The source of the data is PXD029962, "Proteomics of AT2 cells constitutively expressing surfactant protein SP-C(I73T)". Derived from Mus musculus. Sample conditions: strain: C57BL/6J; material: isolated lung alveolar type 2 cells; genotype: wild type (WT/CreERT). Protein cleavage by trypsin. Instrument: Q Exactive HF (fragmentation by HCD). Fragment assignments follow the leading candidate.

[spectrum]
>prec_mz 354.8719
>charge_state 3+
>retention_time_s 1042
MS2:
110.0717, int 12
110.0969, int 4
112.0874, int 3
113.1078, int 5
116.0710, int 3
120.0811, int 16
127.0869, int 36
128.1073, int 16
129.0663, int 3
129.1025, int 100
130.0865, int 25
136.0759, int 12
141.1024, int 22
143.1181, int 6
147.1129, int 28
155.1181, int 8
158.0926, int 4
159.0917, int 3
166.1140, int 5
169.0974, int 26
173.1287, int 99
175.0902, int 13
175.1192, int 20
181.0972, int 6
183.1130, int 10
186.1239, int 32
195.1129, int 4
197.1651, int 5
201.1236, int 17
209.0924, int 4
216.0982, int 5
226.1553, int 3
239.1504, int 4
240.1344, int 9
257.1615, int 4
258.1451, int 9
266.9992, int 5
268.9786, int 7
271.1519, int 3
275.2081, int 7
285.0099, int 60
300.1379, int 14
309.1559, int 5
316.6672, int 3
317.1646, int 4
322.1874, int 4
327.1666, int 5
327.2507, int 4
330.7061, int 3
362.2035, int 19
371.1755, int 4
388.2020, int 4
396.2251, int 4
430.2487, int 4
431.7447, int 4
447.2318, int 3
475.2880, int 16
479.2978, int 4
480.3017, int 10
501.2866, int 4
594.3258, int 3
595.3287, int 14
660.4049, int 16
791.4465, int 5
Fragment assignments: 129.1025 is y1-H2O, 130.0865 is y1-NH3, 147.1129 is y1, 173.1287 is a2, 183.1130 is b2-H2O, 201.1236 is b2, 257.1615 is y2-H2O, 258.1451 is y2-NH3, 330.7061 is y5²⁺, 362.2035 is y3, 388.2020 is int(AMK[+57.0215]), 396.2251 is y6²⁺, 430.2487 is int(MK[+57.0215]I), 431.7447 is y7²⁺, 475.2880 is y4, 501.2866 is int(AMK[+57.0215]I), 660.4049 is y5, 791.4465 is y6
Interpretation: TVAMK[+57.0215]ISQK
Conf.: 90%
Formula: C45H83N13O14S; Calculated monoisotopic mass: 1061.5903 Da; Precursor mass error: +3.3 ppm; Share of listed intensity explained: 45%; Cleavages seen: 6 of 8; Precursor neutral mass: 1061.594 Da